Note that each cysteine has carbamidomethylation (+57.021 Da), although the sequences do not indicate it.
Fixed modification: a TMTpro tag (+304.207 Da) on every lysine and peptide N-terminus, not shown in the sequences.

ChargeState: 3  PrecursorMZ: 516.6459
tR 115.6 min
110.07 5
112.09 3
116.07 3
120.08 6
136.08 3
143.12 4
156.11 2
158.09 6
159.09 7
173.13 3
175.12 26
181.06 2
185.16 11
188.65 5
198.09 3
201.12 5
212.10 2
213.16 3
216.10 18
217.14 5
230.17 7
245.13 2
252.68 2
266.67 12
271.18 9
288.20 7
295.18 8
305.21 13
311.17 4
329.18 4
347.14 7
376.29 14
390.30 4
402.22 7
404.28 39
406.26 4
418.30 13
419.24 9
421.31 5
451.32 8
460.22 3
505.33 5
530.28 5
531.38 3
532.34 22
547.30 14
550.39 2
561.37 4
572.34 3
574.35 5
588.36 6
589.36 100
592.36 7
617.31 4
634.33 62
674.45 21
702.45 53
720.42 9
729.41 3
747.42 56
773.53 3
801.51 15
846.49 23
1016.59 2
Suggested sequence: VQGLVISQMLR, probability 99%
PTMs: only the fixed ones | Chemical formula: C62[13C]7H123N17[15N]2O18S | Monoisotopic mass: 1546.9190 Da | Matched intensity: 80% | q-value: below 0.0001 | Order not fixed by the main ion series: none
Interpreted peaks: 112.09 -> imm. R-NH3 | 158.09 -> y1-NH3 | 173.13 -> int IS-CO | 175.12 -> y1 | 185.16 -> int LV-CO | 198.09 -> int SQ-H2O | 201.12 -> int IS | 213.16 -> int LV | 216.10 -> int SQ | 217.14 -> int ML-CO | 245.13 -> int ML | 271.18 -> y2-NH3 | 288.20 -> y2 | 305.21 -> tag ion | 311.17 -> int ISQ-H2O | 329.18 -> int ISQ | 347.14 -> int SQM | 376.29 -> a1 | 402.22 -> y3-NH3 | 404.28 -> b1 | 419.24 -> y3 | 460.22 -> int ISQM | 530.28 -> y4-NH3 | 532.34 -> b2 | 547.30 -> y4 | 561.37 -> a3 | 572.34 -> b3-NH3 | 589.36 -> b3 | 617.31 -> y5-NH3 | 634.33 -> y5 | 674.45 -> a4 | 702.45 -> b4 | 729.41 -> y6-H2O | 747.42 -> y6 | 801.51 -> b5 | 846.49 -> y7 | 1016.59 -> y9

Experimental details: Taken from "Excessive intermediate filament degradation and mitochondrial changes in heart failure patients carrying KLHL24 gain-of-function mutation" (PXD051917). The analysed material came from Homo sapiens. Protein cleavage by trypsin. Note that the data were acquired on Orbitrap Exploris 480 with HCD fragmentation.